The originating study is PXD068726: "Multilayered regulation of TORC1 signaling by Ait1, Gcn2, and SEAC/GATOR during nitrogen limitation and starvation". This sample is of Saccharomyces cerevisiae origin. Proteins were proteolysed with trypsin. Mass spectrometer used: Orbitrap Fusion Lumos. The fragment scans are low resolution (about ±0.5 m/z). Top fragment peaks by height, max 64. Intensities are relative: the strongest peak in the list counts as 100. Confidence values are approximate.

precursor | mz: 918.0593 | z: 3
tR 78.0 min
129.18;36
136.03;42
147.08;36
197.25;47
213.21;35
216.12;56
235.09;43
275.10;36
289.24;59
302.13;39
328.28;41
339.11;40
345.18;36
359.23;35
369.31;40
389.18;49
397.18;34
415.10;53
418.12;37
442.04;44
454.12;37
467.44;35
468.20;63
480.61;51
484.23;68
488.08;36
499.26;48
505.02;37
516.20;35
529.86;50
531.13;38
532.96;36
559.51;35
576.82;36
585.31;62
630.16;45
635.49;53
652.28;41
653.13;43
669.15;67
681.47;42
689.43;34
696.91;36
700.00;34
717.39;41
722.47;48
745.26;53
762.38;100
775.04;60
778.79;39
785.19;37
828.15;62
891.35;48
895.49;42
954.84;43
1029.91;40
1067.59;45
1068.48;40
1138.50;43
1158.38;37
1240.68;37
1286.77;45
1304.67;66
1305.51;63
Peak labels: {"147.08": "y1", "275.10": "y2", "762.38": "y7", "891.35": "y8", "1304.67": "y12", "653.13": "y12²⁺", "328.28": "b3", "488.08": "b4", "745.26": "b6", "681.47": "b12²⁺", "1305.51": "y12 isotope"}
Best match: VDLC(+57.02)QETPSTETSPDSNEGGDEEQK (prob. 0.90)
Modifications: carbamidomethylation on C4
Monoisotopic mass: 2751.1301 Da
Share of listed intensity explained: 20%
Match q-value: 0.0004
Stretches of unproven order: V1-L3, Q5-E6, T7-T12, P14-N17, G19-E23